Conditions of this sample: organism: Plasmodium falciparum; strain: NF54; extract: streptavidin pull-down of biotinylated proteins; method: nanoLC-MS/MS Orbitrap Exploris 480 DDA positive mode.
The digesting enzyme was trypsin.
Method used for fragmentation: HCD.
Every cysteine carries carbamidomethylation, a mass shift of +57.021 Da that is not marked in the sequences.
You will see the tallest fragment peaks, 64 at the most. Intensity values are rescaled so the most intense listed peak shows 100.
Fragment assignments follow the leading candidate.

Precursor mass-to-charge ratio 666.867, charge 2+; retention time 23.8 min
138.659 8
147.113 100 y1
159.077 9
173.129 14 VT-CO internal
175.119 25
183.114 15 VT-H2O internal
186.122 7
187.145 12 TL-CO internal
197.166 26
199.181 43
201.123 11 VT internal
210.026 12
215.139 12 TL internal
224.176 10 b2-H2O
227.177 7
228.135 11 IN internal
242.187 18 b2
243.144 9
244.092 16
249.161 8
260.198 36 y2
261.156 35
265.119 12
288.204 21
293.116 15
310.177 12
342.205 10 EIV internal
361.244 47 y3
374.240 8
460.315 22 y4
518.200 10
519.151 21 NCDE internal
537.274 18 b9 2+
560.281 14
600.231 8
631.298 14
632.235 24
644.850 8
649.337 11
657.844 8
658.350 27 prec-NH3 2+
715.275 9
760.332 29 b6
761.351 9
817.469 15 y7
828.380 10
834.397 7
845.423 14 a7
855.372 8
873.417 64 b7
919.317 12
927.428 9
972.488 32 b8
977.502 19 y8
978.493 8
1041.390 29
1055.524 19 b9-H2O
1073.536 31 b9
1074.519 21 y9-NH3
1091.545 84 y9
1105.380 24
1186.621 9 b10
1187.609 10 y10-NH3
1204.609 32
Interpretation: KINCDEIVTLK
ID confidence: secure
Alternatives: none close
Modified residues: only the fixed ones
Calculated monoisotopic mass: 1331.7119 Da
Backbone bonds with an ion: 8 of 10
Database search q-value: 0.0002
Observed mass: 1331.719 Da